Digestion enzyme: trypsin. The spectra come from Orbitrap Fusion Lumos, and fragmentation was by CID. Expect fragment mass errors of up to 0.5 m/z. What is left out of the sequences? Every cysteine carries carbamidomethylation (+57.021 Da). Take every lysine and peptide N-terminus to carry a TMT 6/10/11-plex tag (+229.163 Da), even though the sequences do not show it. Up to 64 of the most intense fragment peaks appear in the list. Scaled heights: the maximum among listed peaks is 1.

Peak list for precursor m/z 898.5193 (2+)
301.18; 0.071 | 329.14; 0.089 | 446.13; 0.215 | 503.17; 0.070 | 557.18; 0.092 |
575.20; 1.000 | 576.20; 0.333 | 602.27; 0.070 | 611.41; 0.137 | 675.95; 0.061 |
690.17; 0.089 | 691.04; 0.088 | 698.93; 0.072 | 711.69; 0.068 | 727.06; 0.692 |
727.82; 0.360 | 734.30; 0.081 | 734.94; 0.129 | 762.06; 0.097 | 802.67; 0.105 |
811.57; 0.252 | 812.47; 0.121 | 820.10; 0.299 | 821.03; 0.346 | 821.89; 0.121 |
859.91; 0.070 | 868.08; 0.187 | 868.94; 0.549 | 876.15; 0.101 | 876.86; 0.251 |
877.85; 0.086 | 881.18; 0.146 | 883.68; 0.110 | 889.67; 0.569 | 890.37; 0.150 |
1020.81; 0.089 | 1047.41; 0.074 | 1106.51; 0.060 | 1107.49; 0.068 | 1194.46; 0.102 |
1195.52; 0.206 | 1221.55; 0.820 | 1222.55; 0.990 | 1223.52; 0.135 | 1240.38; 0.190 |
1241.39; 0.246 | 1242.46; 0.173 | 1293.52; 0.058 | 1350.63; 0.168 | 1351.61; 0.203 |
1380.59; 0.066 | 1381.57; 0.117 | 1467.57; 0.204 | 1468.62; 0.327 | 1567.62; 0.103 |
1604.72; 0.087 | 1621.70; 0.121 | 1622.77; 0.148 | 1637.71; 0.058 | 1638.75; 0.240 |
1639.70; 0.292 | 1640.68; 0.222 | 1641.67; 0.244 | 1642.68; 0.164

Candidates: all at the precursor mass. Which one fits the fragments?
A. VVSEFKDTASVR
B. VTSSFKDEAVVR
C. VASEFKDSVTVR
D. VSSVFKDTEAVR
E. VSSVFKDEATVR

Select E (VSSVFKDEATVR). Matched b and y ions stand at 8 for A, 7 for B, 9 for C, 18 for D and 22 for E.

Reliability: 99%
Labelled peaks:
575.20 y5
1221.55 b7
889.67 precursor-H2O++
576.20 y5 M+1
811.57 b11++
446.13 y4
1467.57 y11
1350.63 b8
1622.77 b11 M+1
611.41 b7++
1621.70 b11
1194.46 y8
762.06 b10++
557.18 y5-H2O
690.17 y6
329.14 b1
1604.72 b11-NH3
734.30 y11++
1047.41 y7
301.18 a1
602.27 b4
503.17 b3
1380.59 y10
675.95 b8++
1106.51 b6
1293.52 y9